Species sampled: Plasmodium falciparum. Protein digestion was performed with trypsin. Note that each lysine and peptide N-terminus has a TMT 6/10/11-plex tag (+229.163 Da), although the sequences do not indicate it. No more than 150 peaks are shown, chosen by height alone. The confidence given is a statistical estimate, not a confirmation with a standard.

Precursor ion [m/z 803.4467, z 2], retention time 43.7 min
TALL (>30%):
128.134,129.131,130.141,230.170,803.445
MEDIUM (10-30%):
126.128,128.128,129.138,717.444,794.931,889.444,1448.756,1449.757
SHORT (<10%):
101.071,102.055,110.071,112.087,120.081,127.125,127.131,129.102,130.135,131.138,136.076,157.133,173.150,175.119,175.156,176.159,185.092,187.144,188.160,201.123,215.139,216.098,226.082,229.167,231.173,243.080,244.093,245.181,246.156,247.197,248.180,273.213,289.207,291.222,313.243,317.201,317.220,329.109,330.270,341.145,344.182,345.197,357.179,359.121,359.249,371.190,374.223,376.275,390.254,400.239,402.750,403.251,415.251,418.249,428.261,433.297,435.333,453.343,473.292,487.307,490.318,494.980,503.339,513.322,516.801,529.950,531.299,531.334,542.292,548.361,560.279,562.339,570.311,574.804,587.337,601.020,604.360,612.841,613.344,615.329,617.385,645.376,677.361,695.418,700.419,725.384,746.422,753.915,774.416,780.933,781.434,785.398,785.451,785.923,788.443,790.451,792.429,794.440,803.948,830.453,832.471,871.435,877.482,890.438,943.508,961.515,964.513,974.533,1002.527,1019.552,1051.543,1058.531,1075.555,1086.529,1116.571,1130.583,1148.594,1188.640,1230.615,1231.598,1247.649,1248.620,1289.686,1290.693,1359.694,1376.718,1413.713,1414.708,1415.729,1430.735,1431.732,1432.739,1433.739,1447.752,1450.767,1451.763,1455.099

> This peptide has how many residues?
Length: 10 residues.

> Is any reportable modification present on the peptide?
No, there is none to report.

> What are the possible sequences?
STINEDINNK (99%)

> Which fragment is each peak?
102.055 E immonium; 126.128 reporter; 127.125 reporter; 127.131 reporter; 128.128 reporter; 128.134 reporter; 129.131 reporter; 129.138 reporter; 130.135 reporter; 130.141 reporter; 131.138 reporter; 187.144 internal-TI-CO; 215.139 internal-TI; 216.098 internal-NE-CO; 226.082 internal-NE-H2O; 230.170 cleaved tag; 231.173 cleaved tag M+1; 244.093 internal-NE; 289.207 a1; 317.201 b1; 357.179 internal-INE; 359.121 internal-NED; 359.249 y1-NH3; 376.275 y1; 390.254 a2; 400.239 b2-H2O; 418.249 b2; 473.292 y2-NH3; 490.318 y2; 503.339 a3; 513.322 b3-H2O; 531.334 b3; 587.337 y3-NH3; 604.360 y3; 617.385 a4; 645.376 b4; 700.419 y4-NH3; 717.444 y4; 746.422 a5; 774.416 b5; 794.440 prec-H2O++; 794.931 prec-NH3++; 803.445 prec++; 803.948 prec++ M+1; 832.471 y5; 871.435 b6-H2O; 889.444 b6; 943.508 y6-H2O; 961.515 y6; 974.533 a7; 1002.527 b7; 1058.531 y7-NH3; 1075.555 y7; 1116.571 b8; 1188.640 y8; 1230.615 b9; 1289.686 y9; 1290.693 y9 M+1

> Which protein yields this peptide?
Protein SEY1 homolog (SEY1, Q8ILT5), residues 702 to 711.